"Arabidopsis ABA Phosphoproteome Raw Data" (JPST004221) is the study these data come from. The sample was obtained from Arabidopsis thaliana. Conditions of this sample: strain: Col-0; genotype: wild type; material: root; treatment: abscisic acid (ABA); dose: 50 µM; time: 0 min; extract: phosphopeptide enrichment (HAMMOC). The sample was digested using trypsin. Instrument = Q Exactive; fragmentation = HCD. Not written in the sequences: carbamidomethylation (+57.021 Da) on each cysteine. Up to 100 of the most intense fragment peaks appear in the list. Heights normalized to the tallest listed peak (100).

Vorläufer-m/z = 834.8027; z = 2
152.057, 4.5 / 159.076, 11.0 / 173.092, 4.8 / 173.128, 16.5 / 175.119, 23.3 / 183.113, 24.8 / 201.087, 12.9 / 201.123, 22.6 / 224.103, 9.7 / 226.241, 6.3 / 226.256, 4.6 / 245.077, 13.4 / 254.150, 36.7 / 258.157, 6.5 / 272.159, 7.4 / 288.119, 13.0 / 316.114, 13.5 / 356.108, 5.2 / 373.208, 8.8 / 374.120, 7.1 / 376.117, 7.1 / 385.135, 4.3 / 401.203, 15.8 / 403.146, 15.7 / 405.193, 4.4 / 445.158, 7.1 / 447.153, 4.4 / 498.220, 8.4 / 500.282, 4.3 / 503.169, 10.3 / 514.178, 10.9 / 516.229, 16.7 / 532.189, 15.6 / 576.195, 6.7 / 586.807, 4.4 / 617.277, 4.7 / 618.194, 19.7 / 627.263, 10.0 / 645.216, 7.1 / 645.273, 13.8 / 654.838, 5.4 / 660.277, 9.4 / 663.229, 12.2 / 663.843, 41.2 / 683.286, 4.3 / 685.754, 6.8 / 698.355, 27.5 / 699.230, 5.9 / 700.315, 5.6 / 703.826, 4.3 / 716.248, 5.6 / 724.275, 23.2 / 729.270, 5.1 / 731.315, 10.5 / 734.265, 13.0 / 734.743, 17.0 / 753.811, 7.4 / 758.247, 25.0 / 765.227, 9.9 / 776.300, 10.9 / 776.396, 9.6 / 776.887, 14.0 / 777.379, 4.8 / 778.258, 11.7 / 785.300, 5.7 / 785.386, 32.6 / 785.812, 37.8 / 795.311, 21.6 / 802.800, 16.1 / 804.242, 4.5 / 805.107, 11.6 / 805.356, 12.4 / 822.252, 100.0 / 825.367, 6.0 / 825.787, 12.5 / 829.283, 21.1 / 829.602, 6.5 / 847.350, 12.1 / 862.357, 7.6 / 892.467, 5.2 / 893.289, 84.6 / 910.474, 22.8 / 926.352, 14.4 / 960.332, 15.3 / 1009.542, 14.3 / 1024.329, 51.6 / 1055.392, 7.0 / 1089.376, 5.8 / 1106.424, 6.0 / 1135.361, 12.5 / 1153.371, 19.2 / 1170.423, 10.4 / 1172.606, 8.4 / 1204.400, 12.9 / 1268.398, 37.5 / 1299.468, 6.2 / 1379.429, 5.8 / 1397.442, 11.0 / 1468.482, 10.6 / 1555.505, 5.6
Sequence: ISAEDEMAGM[Oxidation]DM[Oxidation]T[Phospho]R (0.99)
Molecular formula: C60H102N17O30PS3
Calculated monoisotopic mass: 1667.5878 Da
Error: +1.8 ppm
Matched intensity: 68%
Bond coverage: 12 of 13
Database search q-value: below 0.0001
Measured neutral mass: 1667.591 Da
Peak annotations: 159.076 (int. SA) | 173.092 (int. AE-CO) | 173.128 (a2) | 175.119 (y1) | 183.113 (b2-H2O) | 201.087 (int. AE) | 201.123 (b2) | 245.077 (int. ED) | 254.150 (b3-H2O) | 258.157 (y2-H3PO4) | 272.159 (b3) | 288.119 (int. SAE) | 316.114 (int. AED) | 356.108 (int. EDE-H2O) | 373.208 (a4) | 374.120 (int. EDE) | 376.117 (int. DEM) | 401.203 (b4) | 403.146 (int. SAED) | 405.193 (y3-H3PO4) | 445.158 (int. AEDE) | 447.153 (y7++) | 498.220 (b5-H2O) | 503.169 (y3) | 516.229 (b5) | 617.277 (a6) | 618.194 (y4) | 627.263 (b6-H2O) | 645.273 (b6) | 685.754 (y12-H3PO4++) | 699.230 (y11++) | 724.275 (y6-H3PO4) | 729.270 (y13-H3PO4++) | 734.743 (y12++) | 765.227 (y5) | 778.258 (y13++) | 785.812 (p-H3PO4++) | 795.311 (y7-H3PO4) | 802.800 (p-CH4SO++) | 804.242 (y6-H2O) | 822.252 (y6) | 825.787 (p-H2O++) | 847.350 (b8) | 893.289 (y7) | 926.352 (y8-H3PO4) | 960.332 (y8-CH4SO) | 1024.329 (y8) | 1055.392 (y9-H3PO4) | 1089.376 (y9-CH4SO) | 1135.361 (y9-H2O) | 1153.371 (y9) | 1170.423 (y10-H3PO4) | 1204.400 (y10-CH4SO) | 1268.398 (y10) | 1299.468 (y11-H3PO4) | 1379.429 (y11-H2O) | 1397.442 (y11) | 1468.482 (y12) | 1555.505 (y13)